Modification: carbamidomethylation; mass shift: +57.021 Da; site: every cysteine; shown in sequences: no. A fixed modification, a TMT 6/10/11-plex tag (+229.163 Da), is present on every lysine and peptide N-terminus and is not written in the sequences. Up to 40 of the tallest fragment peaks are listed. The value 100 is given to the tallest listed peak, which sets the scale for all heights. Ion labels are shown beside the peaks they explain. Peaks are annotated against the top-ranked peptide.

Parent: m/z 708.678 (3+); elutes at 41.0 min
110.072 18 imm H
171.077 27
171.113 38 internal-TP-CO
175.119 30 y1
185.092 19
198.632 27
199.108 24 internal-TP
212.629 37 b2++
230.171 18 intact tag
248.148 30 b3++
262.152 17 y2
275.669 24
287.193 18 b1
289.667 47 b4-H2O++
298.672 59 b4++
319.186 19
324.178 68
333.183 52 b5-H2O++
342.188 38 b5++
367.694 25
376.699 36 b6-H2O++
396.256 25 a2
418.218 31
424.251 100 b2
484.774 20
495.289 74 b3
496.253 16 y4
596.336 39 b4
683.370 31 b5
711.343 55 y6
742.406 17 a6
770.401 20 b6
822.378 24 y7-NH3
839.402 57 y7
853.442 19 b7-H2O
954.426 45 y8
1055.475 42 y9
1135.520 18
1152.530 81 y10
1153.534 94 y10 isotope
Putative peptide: GHATSSTTPTDQSQSFSR (99%)
Modifications: only the fixed ones; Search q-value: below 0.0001; Stretches of unproven order: S13-Q14, S15-F16

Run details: Source species: Drosophila melanogaster. The sample: extract: iPOND streptavidin pull-down of EdU-labelled nascent chromatin; multiplexed conditions: EdU pulse and thymidine chase replicates. The proteins were cleaved with trypsin. The method of fragmentation was HCD.